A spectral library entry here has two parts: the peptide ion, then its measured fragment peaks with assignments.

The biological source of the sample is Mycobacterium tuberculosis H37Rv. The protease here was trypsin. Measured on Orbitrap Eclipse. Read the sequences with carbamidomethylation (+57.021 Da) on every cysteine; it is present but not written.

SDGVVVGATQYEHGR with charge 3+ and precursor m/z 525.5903
  MZ 129.1019 INT 0.132
  MZ 141.1018 INT 0.088
  MZ 157.0602 INT 0.092
  MZ 169.0967 INT 0.087
  MZ 171.1487 INT 0.156
  MZ 175.1188 INT 0.161 = y_1
  MZ 181.6576 INT 0.066
  MZ 186.1233 INT 0.574
  MZ 187.1439 INT 0.148
  MZ 203.0658 INT 0.116 = b_2
  MZ 214.1186 INT 0.181
  MZ 226.1185 INT 0.073
  MZ 256.1656 INT 0.116 = internal GVV
  MZ 260.0872 INT 0.259 = b_3
  MZ 295.1397 INT 0.068
  MZ 313.1503 INT 0.150
  MZ 331.1613 INT 0.099 = y_5++
  MZ 343.1615 INT 0.103
  MZ 369.1990 INT 0.137 = y_3
  MZ 377.2156 INT 0.070
  MZ 445.7089 INT 0.078 = y_7++
  MZ 466.2410 INT 0.142
  MZ 498.2467 INT 0.107 = y_4
  MZ 509.7396 INT 0.170 = y_9++
  MZ 559.2745 INT 0.115 = y_10++
  MZ 561.3344 INT 0.081
  MZ 595.2841 INT 0.206
  MZ 625.3407 INT 0.083
  MZ 661.3063 INT 0.226 = y_5
  MZ 690.3788 INT 0.132
  MZ 708.3689 INT 0.365
  MZ 734.3832 INT 0.105
  MZ 773.4143 INT 0.102
  MZ 789.3690 INT 0.107 = y_6
  MZ 809.4595 INT 0.102
  MZ 819.4014 INT 0.141
  MZ 837.4111 INT 1.000
  MZ 890.4109 INT 0.159 = y_7
  MZ 946.4626 INT 0.164
  MZ 1018.4710 INT 0.351 = y_9
Probability correct: 0.99

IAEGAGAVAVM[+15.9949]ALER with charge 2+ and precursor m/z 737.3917
  MZ 157.1332 INT 0.298 = a_2
  MZ 175.1190 INT 0.280 = y_1
  MZ 185.1285 INT 0.340 = b_2
  MZ 214.1186 INT 0.298
  MZ 226.1553 INT 0.169
  MZ 258.1085 INT 0.200 = internal AEG
  MZ 325.1866 INT 0.151
  MZ 327.2042 INT 0.156
  MZ 329.1466 INT 0.256 = internal AEGA
  MZ 368.1574 INT 0.205
  MZ 457.2048 INT 0.160
  MZ 600.3126 INT 0.316
  MZ 615.8625 INT 0.264
  MZ 635.3223 INT 0.192 = y_5
  MZ 701.3589 INT 0.373
  MZ 734.3889 INT 0.301 = y_6
  MZ 741.4272 INT 0.469 = y_7-CH4SO
  MZ 800.4289 INT 0.369
  MZ 801.4325 INT 0.521
  MZ 805.4277 INT 0.877 = y_7
  MZ 819.4589 INT 0.224
  MZ 820.4634 INT 0.241
  MZ 832.4915 INT 0.172
  MZ 840.4960 INT 0.429 = y_8-CH4SO
  MZ 899.4937 INT 0.171
  MZ 900.5057 INT 0.323
  MZ 904.4940 INT 0.682 = y_8
  MZ 932.5449 INT 0.148
  MZ 933.5434 INT 0.344
  MZ 968.5520 INT 0.615 = y_10-CH4SO
  MZ 975.5312 INT 0.246 = y_9
  MZ 1014.5297 INT 0.314 = y_10-H2O
  MZ 1015.5294 INT 0.582 = y_10-NH3
  MZ 1032.5608 INT 1.000 = y_10
  MZ 1096.6134 INT 0.331 = y_12-CH4SO
  MZ 1103.5889 INT 0.193 = y_11
  MZ 1145.5753 INT 0.167
  MZ 1146.5676 INT 0.573
  MZ 1160.6096 INT 0.393 = y_12
  MZ 1289.6554 INT 0.173 = y_13
Probability correct: 0.99

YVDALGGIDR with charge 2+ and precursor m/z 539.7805
  MZ 110.0712 INT 0.090
  MZ 120.0809 INT 0.228
  MZ 129.1020 INT 0.148
  MZ 130.0649 INT 0.219
  MZ 132.0807 INT 0.113
  MZ 136.0756 INT 0.615 = Imm-Y
  MZ 157.1339 INT 0.070
  MZ 159.0916 INT 0.644
  MZ 170.0600 INT 0.157
  MZ 173.1284 INT 0.078
  MZ 175.1190 INT 0.405 = y_1
  MZ 181.6525 INT 0.075
  MZ 233.1325 INT 0.179
  MZ 235.1445 INT 0.601 = a_2
  MZ 242.1274 INT 0.078
  MZ 243.1128 INT 0.083
  MZ 253.0970 INT 0.073
  MZ 260.1407 INT 0.108
  MZ 261.1286 INT 0.082
  MZ 263.1390 INT 0.128 = b_2
  MZ 271.1086 INT 0.099
  MZ 288.1354 INT 0.076
  MZ 340.1651 INT 0.071
  MZ 375.2003 INT 0.268
  MZ 378.1666 INT 0.196 = b_3
  MZ 446.2744 INT 0.121
  MZ 451.2690 INT 0.074
  MZ 474.2672 INT 0.080
  MZ 517.2751 INT 0.465 = y_5
  MZ 531.2903 INT 0.544
  MZ 630.3552 INT 0.165 = y_6
  MZ 678.3585 INT 0.444
  MZ 701.3967 INT 0.302 = y_7
  MZ 723.3572 INT 0.076
  MZ 775.3801 INT 0.132
  MZ 792.4022 INT 0.945
  MZ 816.4230 INT 1.000 = y_8
  MZ 876.4329 INT 0.075
  MZ 893.4488 INT 0.743
  MZ 915.4886 INT 0.088 = y_9
Probability correct: 0.99

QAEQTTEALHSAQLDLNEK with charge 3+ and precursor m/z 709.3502
  MZ 110.0702 INT 0.210 = Imm-H
  MZ 155.0802 INT 0.243
  MZ 172.1068 INT 0.210 = a_2
  MZ 183.0754 INT 0.211 = b_2-NH3
  MZ 228.1330 INT 0.351
  MZ 240.0965 INT 0.178
  MZ 312.1180 INT 0.191 = b_3-NH3
  MZ 329.1447 INT 0.232 = b_3
  MZ 390.1972 INT 0.178 = y_3
  MZ 503.2824 INT 0.360 = y_4
  MZ 577.7930 INT 0.399 = y_10++
  MZ 618.3091 INT 0.181 = y_5
  MZ 669.8534 INT 0.243 = y_12++
  MZ 678.3231 INT 0.226
  MZ 689.3249 INT 0.166 = b_13-H2O++
  MZ 697.6733 INT 0.295
  MZ 703.3469 INT 0.784 = precursor-H2O+++
  MZ 731.3921 INT 0.199 = y_6
  MZ 734.3747 INT 0.200 = y_13++
  MZ 743.3774 INT 0.205
  MZ 784.9000 INT 0.416 = y_14++
  MZ 803.3797 INT 0.199 = b_15-H2O++
  MZ 807.3663 INT 0.452
  MZ 835.4230 INT 0.560 = y_15++
  MZ 841.3734 INT 0.189 = b_8-H2O
  MZ 856.4487 INT 0.260
  MZ 859.4476 INT 0.166 = y_7
  MZ 890.9435 INT 0.305 = y_16-NH3++
  MZ 920.4494 INT 0.654
  MZ 930.4863 INT 0.279 = y_8
  MZ 954.4527 INT 0.296 = b_9-H2O
  MZ 955.4603 INT 0.308 = y_17-NH3++
  MZ 963.9755 INT 0.249 = y_17++
  MZ 969.5315 INT 0.170
  MZ 1017.5207 INT 0.734 = y_9
  MZ 1033.5348 INT 0.364
  MZ 1104.5691 INT 0.186
  MZ 1127.6051 INT 0.495
  MZ 1154.5790 INT 0.387 = y_10
  MZ 1191.6034 INT 1.000
Probability correct: 0.99